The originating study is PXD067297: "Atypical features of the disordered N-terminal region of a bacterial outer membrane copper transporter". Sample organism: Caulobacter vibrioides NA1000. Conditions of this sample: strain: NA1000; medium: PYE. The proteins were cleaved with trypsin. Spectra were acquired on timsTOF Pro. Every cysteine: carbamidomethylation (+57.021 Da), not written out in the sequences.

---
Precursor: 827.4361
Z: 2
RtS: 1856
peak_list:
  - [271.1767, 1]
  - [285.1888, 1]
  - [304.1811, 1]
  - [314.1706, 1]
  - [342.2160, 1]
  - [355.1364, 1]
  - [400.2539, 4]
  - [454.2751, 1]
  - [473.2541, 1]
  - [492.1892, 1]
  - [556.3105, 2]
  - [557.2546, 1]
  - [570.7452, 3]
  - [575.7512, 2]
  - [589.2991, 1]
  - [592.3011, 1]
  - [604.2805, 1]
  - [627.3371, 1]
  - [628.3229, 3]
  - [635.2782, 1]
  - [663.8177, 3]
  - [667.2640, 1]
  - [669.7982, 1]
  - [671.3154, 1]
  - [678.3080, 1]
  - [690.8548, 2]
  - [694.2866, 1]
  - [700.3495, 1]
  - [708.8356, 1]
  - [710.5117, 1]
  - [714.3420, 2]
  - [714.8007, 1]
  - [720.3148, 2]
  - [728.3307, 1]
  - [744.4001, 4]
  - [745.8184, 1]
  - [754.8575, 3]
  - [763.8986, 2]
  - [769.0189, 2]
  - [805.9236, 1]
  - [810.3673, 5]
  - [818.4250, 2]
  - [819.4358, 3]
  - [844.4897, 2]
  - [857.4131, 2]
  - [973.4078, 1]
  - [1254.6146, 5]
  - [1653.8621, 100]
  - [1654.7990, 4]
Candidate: KVATPFVTPYGCSVK, probability 60%
Measured neutral mass: 1652.858 Da
Matched peaks: 810.3673 [y7]; 1254.6146 [y11]; 400.2539 [b4]; 844.4897 [b8]; 818.4250 [precursor-H2O++]; 1653.8621 [precursor]